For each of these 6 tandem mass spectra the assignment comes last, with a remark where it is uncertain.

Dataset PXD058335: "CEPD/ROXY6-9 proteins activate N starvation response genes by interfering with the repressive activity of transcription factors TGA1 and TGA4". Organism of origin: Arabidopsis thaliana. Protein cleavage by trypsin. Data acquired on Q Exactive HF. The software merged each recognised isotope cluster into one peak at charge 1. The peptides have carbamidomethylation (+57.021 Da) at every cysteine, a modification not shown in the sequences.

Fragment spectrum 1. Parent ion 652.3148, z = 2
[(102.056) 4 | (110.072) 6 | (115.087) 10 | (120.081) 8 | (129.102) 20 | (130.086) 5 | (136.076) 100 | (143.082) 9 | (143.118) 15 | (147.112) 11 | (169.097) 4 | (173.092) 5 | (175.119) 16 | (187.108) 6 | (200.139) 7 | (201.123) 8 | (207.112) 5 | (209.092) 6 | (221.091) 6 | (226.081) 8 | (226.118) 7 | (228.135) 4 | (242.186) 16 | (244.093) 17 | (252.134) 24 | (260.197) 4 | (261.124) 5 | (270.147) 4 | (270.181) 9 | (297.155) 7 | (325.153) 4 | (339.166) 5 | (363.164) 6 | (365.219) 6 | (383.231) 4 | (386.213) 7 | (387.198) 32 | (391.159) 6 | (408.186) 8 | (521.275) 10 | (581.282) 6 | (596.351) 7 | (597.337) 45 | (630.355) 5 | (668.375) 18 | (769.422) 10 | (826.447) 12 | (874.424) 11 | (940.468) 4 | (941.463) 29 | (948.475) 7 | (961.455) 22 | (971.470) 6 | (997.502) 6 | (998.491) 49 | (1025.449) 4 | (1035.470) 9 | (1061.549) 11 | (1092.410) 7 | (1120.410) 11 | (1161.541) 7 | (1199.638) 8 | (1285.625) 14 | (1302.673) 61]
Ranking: {"ENVSS(+27.99)EALEAAR": "35%", "none of these": "65%"}
Explained peaks:
m/z 175.119: y1
m/z 630.355: y6
m/z 874.424: y8
m/z 961.455: y9
m/z 244.093: b2
m/z 226.081: b2-H2O
m/z 325.153: b3-H2O
m/z 102.056: a1

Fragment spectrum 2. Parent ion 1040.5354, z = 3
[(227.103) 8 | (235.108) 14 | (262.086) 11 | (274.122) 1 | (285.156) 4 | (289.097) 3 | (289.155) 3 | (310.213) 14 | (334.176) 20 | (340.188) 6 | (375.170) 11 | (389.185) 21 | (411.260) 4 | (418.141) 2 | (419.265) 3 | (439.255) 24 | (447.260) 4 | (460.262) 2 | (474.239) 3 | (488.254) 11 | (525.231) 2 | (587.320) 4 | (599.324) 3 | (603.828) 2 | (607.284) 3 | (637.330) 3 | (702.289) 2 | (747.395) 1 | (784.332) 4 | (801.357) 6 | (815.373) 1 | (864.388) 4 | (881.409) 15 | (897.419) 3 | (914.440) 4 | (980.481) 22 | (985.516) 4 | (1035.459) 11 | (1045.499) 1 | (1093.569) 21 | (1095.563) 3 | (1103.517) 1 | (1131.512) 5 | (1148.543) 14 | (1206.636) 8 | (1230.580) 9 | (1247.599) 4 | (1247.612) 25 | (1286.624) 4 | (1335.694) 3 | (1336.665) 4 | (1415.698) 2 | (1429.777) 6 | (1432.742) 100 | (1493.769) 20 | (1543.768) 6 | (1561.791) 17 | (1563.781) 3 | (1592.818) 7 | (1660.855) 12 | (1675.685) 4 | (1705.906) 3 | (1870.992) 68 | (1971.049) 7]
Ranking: unknown

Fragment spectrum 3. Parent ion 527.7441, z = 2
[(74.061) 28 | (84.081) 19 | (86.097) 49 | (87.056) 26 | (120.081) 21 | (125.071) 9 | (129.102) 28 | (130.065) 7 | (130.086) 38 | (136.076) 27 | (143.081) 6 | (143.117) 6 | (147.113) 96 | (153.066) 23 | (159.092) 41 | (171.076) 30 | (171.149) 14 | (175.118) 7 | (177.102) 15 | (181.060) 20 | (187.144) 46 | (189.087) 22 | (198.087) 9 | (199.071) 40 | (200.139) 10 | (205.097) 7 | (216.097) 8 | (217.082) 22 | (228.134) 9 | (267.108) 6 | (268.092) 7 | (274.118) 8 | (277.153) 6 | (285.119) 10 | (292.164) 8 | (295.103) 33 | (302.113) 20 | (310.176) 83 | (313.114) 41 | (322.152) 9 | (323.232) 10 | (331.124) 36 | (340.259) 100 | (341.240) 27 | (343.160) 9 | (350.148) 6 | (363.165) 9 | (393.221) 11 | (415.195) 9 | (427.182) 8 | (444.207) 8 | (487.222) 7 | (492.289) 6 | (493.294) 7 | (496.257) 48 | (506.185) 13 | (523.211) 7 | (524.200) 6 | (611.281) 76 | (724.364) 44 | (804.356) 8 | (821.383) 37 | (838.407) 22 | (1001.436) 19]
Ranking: {"(+27.99)-STNLDWYK": "85%", "none of these": "15%"}
Bond coverage: 6 of 7
Explained peaks:
m/z 147.113: y1
m/z 310.176: y2
m/z 496.257: y3
m/z 611.281: y4
m/z 724.364: y5
m/z 838.407: y6
m/z 217.082: b2
m/z 331.124: b3
m/z 444.207: b4
m/z 129.102: y1-H2O
m/z 130.086: y1-NH3
m/z 292.164: y2-H2O
m/z 821.383: y6-NH3
m/z 199.071: b2-H2O
m/z 313.114: b3-H2O
m/z 427.182: b4-NH3
m/z 189.087: a2
m/z 198.087: internal TN-H2O
m/z 200.139: internal NL-CO
m/z 216.097: internal TN
m/z 228.134: internal NL
m/z 274.118: internal DW-CO
m/z 302.113: internal DW
m/z 322.152: internal WY-CO
m/z 343.160: internal NLD
m/z 350.148: internal WY
m/z 415.195: internal LDW
m/z 74.061: imm(T)
m/z 84.081: imm(K-NH3)
m/z 86.097: imm(L/I)
m/z 87.056: imm(N)
m/z 136.076: imm(Y)
m/z 159.092: imm(W)

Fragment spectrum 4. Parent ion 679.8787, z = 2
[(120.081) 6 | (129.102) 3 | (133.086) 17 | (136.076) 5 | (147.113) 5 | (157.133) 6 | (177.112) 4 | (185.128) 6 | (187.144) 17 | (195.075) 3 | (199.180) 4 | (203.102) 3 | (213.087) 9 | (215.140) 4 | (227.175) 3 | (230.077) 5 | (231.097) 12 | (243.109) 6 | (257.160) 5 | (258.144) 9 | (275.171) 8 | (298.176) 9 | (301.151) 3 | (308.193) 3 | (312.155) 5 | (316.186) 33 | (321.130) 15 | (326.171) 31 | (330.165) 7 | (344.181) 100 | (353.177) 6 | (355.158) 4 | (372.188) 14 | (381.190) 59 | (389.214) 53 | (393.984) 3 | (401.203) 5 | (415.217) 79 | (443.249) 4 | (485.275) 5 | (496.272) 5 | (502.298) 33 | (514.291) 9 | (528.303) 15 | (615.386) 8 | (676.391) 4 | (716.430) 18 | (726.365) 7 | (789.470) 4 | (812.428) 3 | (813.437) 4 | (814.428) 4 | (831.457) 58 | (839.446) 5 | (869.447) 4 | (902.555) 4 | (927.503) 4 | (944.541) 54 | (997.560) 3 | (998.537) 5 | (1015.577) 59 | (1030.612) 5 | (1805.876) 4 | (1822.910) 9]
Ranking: {"(+27.99)-TTIAIDTILNQK": "85%", "none of these": "15%"}
Bond coverage: 10 of 11
Explained peaks:
m/z 147.113: y1
m/z 275.171: y2
m/z 389.214: y3
m/z 502.298: y4
m/z 615.386: y5
m/z 716.430: y6
m/z 831.457: y7
m/z 944.541: y8
m/z 1015.577: y9
m/z 231.097: b2
m/z 344.181: b3
m/z 415.217: b4
m/z 528.303: b5
m/z 129.102: y1-H2O
m/z 257.160: y2-H2O
m/z 258.144: y2-NH3
m/z 372.188: y3-NH3
m/z 485.275: y4-NH3
m/z 814.428: y7-NH3
m/z 997.560: y9-H2O
m/z 213.087: b2-H2O
m/z 326.171: b3-H2O
m/z 726.365: b7-H2O
m/z 839.446: b8-H2O
m/z 203.102: a2
m/z 316.186: a3
m/z 157.133: internal IA-CO
m/z 185.128: internal IA
m/z 187.144: internal TI-CO
m/z 199.180: internal IL-CO
m/z 215.140: internal TI
m/z 227.175: internal IL
m/z 243.109: internal NQ
m/z 312.155: internal IDT-H2O
m/z 330.165: internal IDT
m/z 401.203: internal AIDT
m/z 443.249: internal IDTI

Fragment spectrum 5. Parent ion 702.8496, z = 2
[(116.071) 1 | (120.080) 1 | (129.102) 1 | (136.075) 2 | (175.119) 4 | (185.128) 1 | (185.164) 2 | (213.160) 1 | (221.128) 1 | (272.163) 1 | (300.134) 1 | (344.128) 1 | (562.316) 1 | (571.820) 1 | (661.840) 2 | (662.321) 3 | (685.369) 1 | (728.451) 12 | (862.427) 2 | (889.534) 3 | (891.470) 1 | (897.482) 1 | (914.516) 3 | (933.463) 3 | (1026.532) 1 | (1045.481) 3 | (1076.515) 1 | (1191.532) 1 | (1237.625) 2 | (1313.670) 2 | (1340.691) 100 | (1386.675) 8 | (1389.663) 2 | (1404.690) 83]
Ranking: {"(+27.99)-M(+15.99)SVEADINGLRR": "25%", "M(+15.99)S(+27.99)VEADINGLRR": "15%", "none of these": "60%"}
Too few site-determining ions to place the modification firmly.
Explained peaks, assuming the first:
m/z 175.119: y1
m/z 728.451: y6
m/z 914.516: y8
m/z 571.820: y10²⁺
m/z 897.482: y8-NH3
m/z 1026.532: y9-NH3
m/z 344.128: b3-H2O
m/z 1404.690: precursor

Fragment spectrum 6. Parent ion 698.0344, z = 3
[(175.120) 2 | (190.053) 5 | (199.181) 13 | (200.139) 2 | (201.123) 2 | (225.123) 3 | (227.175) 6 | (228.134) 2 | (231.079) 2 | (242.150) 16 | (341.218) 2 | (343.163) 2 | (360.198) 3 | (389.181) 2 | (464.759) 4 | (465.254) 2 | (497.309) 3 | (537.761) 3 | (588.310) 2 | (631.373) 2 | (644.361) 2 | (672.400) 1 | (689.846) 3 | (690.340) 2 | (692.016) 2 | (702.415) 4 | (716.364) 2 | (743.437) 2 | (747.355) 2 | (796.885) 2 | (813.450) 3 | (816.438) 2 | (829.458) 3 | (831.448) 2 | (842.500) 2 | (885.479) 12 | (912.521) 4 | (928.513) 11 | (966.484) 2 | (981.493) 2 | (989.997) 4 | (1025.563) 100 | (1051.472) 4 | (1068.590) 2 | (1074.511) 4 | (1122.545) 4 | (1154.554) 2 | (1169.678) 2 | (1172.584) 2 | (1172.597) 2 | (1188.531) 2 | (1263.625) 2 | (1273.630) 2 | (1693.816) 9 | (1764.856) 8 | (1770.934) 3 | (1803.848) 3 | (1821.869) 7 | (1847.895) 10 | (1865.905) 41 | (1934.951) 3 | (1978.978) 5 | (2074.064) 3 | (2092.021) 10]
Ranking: {"ILTATVDNANVLLQIDNAR with a potassium ion in place of a proton (+37.956 Da); the site is not settled": "85%", "none of these": "15%"}
Protein's organism: Homo sapiens
Explained peaks:
m/z 175.120: y1
m/z 360.198: y3
m/z 588.310: y5
m/z 716.364: y6
m/z 829.458: y7
m/z 747.355: y13²⁺
m/z 796.885: y14²⁺
m/z 1693.816: y15
m/z 1764.856: y16
m/z 1865.905: y17
m/z 1978.978: y18
m/z 989.997: y18²⁺
m/z 227.175: b2
m/z 1051.472: b10
m/z 1263.625: b12
m/z 1847.895: y17-H2O
m/z 981.493: y18-NH3²⁺
m/z 199.181: a2
m/z 692.016: precursor-H2O³⁺